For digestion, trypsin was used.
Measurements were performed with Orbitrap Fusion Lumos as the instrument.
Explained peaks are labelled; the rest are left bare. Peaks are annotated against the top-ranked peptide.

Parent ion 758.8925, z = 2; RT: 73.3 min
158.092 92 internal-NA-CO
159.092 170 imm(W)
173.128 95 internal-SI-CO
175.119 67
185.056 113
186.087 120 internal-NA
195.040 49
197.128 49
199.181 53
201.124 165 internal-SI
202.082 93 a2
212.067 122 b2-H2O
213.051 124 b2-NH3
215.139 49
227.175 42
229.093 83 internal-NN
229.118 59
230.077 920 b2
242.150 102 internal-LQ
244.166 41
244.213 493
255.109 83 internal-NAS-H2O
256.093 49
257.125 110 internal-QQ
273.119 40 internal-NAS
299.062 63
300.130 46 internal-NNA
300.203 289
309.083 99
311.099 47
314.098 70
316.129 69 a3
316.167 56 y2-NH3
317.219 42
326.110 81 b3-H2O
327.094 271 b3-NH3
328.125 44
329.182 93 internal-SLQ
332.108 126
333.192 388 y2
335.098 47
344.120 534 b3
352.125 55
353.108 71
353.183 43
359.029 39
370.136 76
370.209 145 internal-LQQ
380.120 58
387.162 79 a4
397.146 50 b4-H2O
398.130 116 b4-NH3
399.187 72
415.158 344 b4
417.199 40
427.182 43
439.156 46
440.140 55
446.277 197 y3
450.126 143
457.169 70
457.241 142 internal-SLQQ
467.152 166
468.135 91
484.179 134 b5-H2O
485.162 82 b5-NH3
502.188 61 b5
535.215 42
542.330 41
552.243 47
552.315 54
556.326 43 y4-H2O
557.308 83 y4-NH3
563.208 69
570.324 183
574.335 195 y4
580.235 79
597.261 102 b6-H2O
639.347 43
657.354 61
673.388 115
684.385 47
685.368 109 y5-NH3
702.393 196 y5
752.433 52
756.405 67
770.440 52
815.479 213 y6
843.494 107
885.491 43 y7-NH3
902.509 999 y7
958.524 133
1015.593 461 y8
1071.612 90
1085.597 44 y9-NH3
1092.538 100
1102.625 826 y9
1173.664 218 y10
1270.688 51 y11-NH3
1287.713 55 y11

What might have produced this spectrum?
DNNASISLQQLWK
Assignment confidence: firm